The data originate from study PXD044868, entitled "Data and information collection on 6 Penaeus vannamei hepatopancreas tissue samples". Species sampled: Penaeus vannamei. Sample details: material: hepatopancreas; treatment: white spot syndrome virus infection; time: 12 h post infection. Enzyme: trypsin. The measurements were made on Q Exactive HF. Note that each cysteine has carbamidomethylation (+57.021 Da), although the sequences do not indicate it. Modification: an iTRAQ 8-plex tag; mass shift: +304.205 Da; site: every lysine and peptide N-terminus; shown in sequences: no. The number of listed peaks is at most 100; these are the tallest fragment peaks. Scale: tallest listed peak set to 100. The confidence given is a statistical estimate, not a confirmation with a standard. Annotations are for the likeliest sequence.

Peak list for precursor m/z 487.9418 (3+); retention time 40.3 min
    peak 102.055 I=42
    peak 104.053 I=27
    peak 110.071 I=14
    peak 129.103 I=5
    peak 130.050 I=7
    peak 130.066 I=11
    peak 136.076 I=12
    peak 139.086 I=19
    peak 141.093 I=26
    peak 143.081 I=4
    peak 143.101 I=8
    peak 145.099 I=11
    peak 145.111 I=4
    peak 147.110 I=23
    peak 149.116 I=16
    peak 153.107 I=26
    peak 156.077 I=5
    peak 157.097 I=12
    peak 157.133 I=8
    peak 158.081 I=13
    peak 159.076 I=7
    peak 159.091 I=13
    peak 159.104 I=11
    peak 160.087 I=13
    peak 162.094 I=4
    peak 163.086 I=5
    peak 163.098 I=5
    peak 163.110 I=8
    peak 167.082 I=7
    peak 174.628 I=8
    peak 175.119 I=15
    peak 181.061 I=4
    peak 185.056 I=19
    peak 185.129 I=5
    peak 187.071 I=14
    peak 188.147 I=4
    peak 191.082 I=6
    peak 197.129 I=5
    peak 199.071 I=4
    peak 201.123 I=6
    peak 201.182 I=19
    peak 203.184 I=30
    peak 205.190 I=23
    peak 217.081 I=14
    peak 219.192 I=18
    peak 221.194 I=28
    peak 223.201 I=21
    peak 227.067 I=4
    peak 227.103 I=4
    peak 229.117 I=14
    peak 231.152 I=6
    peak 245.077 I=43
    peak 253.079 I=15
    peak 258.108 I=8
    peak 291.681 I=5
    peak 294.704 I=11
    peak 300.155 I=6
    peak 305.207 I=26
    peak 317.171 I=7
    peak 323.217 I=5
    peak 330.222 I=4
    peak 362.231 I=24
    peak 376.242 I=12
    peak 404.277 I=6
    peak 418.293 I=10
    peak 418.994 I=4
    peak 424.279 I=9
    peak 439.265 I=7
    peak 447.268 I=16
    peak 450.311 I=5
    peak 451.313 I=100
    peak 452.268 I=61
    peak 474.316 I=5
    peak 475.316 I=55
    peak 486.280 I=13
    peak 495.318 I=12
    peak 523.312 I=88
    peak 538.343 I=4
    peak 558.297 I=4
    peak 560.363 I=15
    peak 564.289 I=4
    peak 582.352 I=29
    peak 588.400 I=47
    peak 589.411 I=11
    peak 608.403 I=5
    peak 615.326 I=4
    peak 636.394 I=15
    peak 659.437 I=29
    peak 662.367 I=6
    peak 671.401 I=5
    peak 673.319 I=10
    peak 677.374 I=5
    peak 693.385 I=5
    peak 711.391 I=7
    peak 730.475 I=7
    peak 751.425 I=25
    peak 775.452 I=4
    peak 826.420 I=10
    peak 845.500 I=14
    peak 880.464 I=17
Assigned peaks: immonium E = 102.055, immonium M = 104.053, y2^2 = 291.681, internal AID = 300.155, whole tag = 305.207, a1 = 424.279, y1 = 451.313, a2 = 495.318, b2 = 523.312, y2 = 582.352, a3 = 608.403, b3 = 636.394, y3-H2O = 693.385, y3 = 711.391, b4 = 751.425, y4 = 826.420, b5 = 880.464
Suggested sequence: FAIDEMK
Match confidence: 95%
Other possibilities: none found
Molecular formula: C52[13C]14H108N14[15N]2O18S
Mass error: -8.4 ppm
Intensity explained: 29%
Bonds covered: 5 of 6
Organism: Penaeus vannamei
Precursor neutral mass: 1460.804 Da